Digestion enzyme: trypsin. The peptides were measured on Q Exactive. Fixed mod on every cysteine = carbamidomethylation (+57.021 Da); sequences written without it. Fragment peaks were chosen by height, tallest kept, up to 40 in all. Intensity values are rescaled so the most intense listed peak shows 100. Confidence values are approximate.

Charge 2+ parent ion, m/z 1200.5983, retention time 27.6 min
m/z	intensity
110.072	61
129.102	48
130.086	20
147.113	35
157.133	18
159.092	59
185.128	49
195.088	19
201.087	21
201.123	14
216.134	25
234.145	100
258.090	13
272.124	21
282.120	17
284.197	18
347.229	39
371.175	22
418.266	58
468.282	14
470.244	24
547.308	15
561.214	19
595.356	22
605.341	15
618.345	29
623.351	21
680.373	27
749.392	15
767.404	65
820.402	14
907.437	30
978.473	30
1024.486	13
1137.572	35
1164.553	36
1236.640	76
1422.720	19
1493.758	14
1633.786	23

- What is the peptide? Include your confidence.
  LAVTTHGSPCLVWASSDAEALSK (firm, 99%)

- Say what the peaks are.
  147.113 -> y(1), 234.145 -> y(2), 347.229 -> y(3), 418.266 -> y(4), 547.308 -> y(5), 618.345 -> y(6), 820.402 -> y(8), 907.437 -> y(9), 978.473 -> y(10), 1164.553 -> y(11), 1633.786 -> y(15), 185.128 -> b(2), 284.197 -> b(3), 623.351 -> b(6), 680.373 -> b(7), 767.404 -> b(8), 1024.486 -> b(10), 1137.572 -> b(11), 1236.640 -> b(12), 1422.720 -> b(13), 1493.758 -> b(14), 129.102 -> y(1)-H2O, 130.086 -> y(1)-NH3, 216.134 -> y(2)-H2O, 468.282 -> b(5)-H2O, 605.341 -> b(6)-H2O, 749.392 -> b(8)-H2O, 157.133 -> a(2), 595.356 -> a(6), 195.088 -> int. HG, 201.087 -> int. AE, 201.123 -> int. VT, 258.090 -> int. PC, 272.124 -> int. AEA, 282.120 -> int. HGS, 371.175 -> int. PCL, 470.244 -> int. PCLV, 110.072 -> Imm-H, 159.092 -> Imm-W

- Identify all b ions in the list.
  b2, b3, b6, b7, b8, b10, b11, b12, b13 and b14.

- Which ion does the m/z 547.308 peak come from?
  The ion at m/z 547.308 is y(5), corresponding to the last 5 residues (EALSK), charge 1+.

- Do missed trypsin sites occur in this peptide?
  It has none.

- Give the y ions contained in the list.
  y1, y2, y3, y4, y5, y6, y8, y9, y10, y11 and y15.